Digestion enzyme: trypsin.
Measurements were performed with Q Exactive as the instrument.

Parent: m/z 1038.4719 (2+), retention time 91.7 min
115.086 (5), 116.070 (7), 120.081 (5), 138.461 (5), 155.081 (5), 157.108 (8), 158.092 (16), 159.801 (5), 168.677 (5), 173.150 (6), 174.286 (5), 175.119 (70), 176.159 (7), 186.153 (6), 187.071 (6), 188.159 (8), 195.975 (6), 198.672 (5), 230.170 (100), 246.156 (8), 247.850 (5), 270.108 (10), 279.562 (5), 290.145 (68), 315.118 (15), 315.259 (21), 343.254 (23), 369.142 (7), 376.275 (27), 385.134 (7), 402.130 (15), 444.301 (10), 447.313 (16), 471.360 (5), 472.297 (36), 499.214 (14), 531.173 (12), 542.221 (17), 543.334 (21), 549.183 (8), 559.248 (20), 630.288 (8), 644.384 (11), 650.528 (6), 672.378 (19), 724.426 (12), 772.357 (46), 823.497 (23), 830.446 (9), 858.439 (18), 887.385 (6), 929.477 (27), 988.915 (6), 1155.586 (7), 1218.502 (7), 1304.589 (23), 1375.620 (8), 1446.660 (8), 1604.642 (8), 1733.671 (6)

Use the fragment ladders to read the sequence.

The precursor ion (m/z 1038.4719, charge 2+) has a neutral mass of 2074.929 Da.

We read the y series from the C-terminus, starting from water plus a proton (19.018):
y1 175.119: +156.101 = R
y2 290.145: +115.026 = D
y ion 559.248: +269.103 = residues not identified by this step
y ion 630.288: +71.040 = A
y ion 772.357: +142.069 = maybe A + A
y ion 887.385: +115.028 = D
y ion 1218.502: +331.117 = residues not identified by this step
y ion 1604.642: +386.140 = residues not identified by this step
MH+ - last y ion: 471.29 = a gap that fits E + L/I, after taking off the terminal +229.16 (order open)

b ladder, read from the N-terminal end, beginning with a proton (1.007):
b1 343.254: +342.247 = L/I with the terminal +229.16
b2 472.297: +129.043 = E
b3 543.334: +71.037 = A
b4 672.378: +129.044 = E
b ion 858.439: +186.061 = a gap that fits W, or A + D, or E + G (order open)
b ion 929.477: +71.038 = A
b ion 1304.589: +375.112 = residues not identified by this step
b ion 1375.620: +71.031 = A
b ion 1446.660: +71.040 = A

Across the two ladders, b 929.477 to the complement of y 887.385: 260.08 = a gap that fits E + M (order open)

Together the steps give [TMT6plex]-LEAE{186.061}A{260.08}DAAA{269.103}DR, with each open stretch written as its mass. L = Leu or Ile.

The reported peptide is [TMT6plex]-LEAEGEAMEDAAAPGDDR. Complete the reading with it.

Gap 186.061 -> GE (186.064)
Gap 260.08 -> ME (260.083)
Gap 269.103 -> PGD (269.101)
Calculated mass 2074.932 Da; observed 2074.929 Da.

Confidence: 99%
Peak identities:
- cleaved tag, 230.17
- y1, 175.12
- y2, 290.15
- y8, 772.36
- b2, 472.30
- b7, 929.48
- b1, 343.25
- b10, 1304.59
- b3, 543.33
- a1, 315.26
- y5, 559.25
- b4, 672.38
- b6, 858.44
- y5-NH3, 542.22
- y1-NH3, 158.09
- a4, 644.38
- a2, 444.30
- int(PGD), 270.11
- a6, 830.45
- b11, 1375.62
- y6, 630.29
- y1-H2O, 157.11
- y16, 1604.64
- b12, 1446.66
- y12, 1218.50
- int(PGDD), 385.13
- y9, 887.39
- int(EG), 187.07
- int(PG), 155.08